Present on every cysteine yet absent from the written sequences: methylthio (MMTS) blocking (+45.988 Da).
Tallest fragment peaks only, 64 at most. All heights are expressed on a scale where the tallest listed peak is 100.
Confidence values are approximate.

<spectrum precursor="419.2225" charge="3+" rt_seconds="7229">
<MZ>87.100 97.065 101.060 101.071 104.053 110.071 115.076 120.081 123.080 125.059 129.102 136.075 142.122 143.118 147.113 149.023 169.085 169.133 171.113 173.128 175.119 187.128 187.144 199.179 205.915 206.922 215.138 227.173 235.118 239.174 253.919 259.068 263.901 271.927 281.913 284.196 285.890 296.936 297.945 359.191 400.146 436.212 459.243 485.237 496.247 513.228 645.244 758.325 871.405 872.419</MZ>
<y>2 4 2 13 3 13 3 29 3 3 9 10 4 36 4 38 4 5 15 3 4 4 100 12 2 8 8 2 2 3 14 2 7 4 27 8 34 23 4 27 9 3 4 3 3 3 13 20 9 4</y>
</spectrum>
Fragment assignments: 110.071 imm H | 129.102 y1-H2O | 147.113 y1 | 187.144 a2 | 215.138 b2 | 284.196 IGL internal | 359.191 y3 | 400.146 LCH internal | 436.212 y7²⁺ | 496.247 y4 | 513.228 LLCH internal | 645.244 y5 | 758.325 y6 | 871.405 y7
Suggested sequence: TIGLLLCHPDK
Match probability: 99%
PTMs: only the fixed ones | Formula: C55H94N14O15S2 | Calculated mass: 1254.6465 Da | Intensity explained: 40% | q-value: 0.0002 | Source protein: ARF guanine-nucleotide exchange factor 2 (GEA2, P39993) | Species: Saccharomyces cerevisiae | Residues whose order the peaks leave open: T1-I2, G3-L4, P9-D10

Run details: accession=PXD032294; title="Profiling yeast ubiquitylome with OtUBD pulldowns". Source organism: Saccharomyces cerevisiae. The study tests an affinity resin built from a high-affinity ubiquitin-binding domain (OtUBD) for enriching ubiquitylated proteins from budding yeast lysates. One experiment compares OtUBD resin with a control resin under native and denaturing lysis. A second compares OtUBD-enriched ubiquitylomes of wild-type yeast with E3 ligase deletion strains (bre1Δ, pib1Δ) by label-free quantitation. Sample details: material: whole cell lysate, affinity pulldown eluate; medium: YPD; time: mid-exponential phase. Peptides were generated by digestion with trypsin. Mass spectrometer: Q Exactive.